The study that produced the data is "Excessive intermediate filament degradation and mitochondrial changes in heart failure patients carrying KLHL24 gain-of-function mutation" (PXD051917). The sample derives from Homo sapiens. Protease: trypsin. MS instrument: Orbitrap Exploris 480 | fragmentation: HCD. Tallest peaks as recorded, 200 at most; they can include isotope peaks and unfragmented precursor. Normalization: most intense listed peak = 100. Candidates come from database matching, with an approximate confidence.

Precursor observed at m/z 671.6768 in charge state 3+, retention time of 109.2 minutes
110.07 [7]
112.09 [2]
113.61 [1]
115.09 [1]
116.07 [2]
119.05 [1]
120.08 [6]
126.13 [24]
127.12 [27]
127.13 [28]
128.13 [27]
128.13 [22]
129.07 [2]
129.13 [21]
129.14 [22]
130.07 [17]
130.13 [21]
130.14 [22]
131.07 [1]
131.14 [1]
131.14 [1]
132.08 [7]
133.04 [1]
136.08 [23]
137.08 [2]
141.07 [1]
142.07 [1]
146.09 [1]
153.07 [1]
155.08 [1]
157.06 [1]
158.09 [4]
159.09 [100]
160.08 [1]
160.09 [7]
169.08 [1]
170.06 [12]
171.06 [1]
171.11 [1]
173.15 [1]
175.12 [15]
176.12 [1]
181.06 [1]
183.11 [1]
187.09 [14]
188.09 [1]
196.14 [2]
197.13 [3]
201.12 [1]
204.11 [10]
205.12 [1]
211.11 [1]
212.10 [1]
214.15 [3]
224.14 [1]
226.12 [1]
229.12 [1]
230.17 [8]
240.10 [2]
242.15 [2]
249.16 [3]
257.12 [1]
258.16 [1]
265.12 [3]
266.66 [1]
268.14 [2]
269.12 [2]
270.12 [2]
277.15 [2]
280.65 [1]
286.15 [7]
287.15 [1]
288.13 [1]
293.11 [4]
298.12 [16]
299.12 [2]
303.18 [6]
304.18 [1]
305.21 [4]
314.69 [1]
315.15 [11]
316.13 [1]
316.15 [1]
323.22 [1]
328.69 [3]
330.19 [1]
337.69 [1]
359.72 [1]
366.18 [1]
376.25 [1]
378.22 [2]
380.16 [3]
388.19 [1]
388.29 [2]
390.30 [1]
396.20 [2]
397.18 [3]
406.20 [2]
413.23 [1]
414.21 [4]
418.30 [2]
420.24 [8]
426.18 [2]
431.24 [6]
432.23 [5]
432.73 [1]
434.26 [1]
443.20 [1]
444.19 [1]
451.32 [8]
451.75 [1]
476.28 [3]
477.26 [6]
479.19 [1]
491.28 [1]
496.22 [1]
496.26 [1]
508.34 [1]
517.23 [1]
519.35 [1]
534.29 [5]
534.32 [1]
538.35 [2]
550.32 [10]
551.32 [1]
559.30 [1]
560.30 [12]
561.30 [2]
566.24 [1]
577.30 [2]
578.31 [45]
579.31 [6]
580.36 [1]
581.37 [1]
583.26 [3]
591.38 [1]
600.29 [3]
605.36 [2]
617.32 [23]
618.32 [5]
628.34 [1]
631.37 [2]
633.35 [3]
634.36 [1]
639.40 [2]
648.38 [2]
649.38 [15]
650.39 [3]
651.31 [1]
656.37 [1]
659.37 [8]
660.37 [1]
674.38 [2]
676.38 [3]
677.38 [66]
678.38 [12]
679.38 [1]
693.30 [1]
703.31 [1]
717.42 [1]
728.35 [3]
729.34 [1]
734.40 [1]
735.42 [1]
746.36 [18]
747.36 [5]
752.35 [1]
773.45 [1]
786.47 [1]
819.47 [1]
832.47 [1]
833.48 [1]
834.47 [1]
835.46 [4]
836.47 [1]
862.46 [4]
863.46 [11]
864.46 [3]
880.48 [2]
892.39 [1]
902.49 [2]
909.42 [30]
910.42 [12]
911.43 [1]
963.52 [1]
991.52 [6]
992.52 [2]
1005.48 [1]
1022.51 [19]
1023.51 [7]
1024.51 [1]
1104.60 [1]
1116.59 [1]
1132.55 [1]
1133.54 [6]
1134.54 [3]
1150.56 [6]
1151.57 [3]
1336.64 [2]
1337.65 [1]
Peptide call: [TMTpro]-DGTVWQLYEWQQR [almost certain, 99%]
Formula: C86[13C]7H134N22[15N]2O26; Calculated monoisotopic mass: 2012.0077 Da; Precursor mass error: +0.4 ppm; Intensity explained: 78%; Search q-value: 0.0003; Protein: Pleckstrin homology domain-containing family A member 7 (PLEKHA7, Q6IQ23); Protein positions: 517-529; Species: Homo sapiens; Measured neutral mass: 2012.009 Da; Order not fixed by the main ion series: none
Assignments: 159.09: Imm-W | 677.38: b4 | 578.31: b3 | 909.42: y6 | 127.13: reporter ion | 128.13: reporter ion | 127.12: reporter ion | 126.13: reporter ion | 136.08: Imm-Y | 617.32: y4 | 129.14: reporter ion | 130.14: reporter ion | 128.13: reporter ion | 130.13: reporter ion | 129.13: reporter ion | 1022.51: y7 | 746.36: y5 | 298.12: internal-EW-H2O | 175.12: y1 | 649.38: a4 | 910.42: y6 M+1 | 560.30: b3-H2O | 678.38: b4 M+1 | 863.46: b5 | 315.15: internal-WQ | 550.32: a3 | 659.37: b4-H2O | 420.24: b1 | 1023.51: y7 M+1 | 160.09: Imm-W M+1 | 286.15: y2-NH3 | 431.24: y3 | 991.52: b6 | 1133.54: y8-NH3 | 303.18: y2 | 1150.56: y8 | 579.31: b3 M+1 | 477.26: b2 | 747.36: y5 M+1 | 618.32: y4 M+1 | 305.21: cleaved tag | 158.09: y1-NH3 | 414.21: y3-NH3 | 293.11: internal-YE | 835.46: a5 | 1134.54: y8-NH3 M+1 | 600.29: y4-NH3 | 214.15: internal-QL-CO | 1151.57: y8 M+1 | 249.16: internal-LY-CO | 265.12: internal-YE-CO | 864.46: b5 M+1 | 650.39: a4 M+1 | 728.35: y5-H2O | 299.12: internal-EW-H2O M+1 | 277.15: internal-LY | 1336.64: y9 | 426.18: internal-EWQ-H2O | 992.52: b6 M+1 | 561.30: b3-H2O M+1 | 242.15: internal-QL | 137.08: Imm-Y M+1 | 406.20: internal-LYE | 112.09: Imm-R-NH3 | 288.13: internal-EW-CO | 911.43: y6 M+2 | 316.15: internal-WQ M+1 | 892.39: y6-NH3 | 660.37: b4-H2O M+1 | 257.12: internal-QQ | 201.12: internal-TV | 1104.60: b7 | 1005.48: y7-NH3 | 551.32: a3 M+1 | 1024.51: y7 M+2 | 963.52: a6 | 131.14: reporter ion | 679.38: b4 M+2 | 287.15: internal-WQ-CO | 836.47: a5 M+1 | 413.23: y3-H2O | 388.19: internal-LYE-H2O | 444.19: internal-EWQ | 479.19: internal-YEW | 183.11: internal-TV-H2O | 1132.55: y8-H2O | 131.14: reporter ion | 1337.65: y9 M+1 | 304.18: y2 M+1 | 316.13: internal-EW | 443.20: internal-WQQ | 176.12: y1 M+1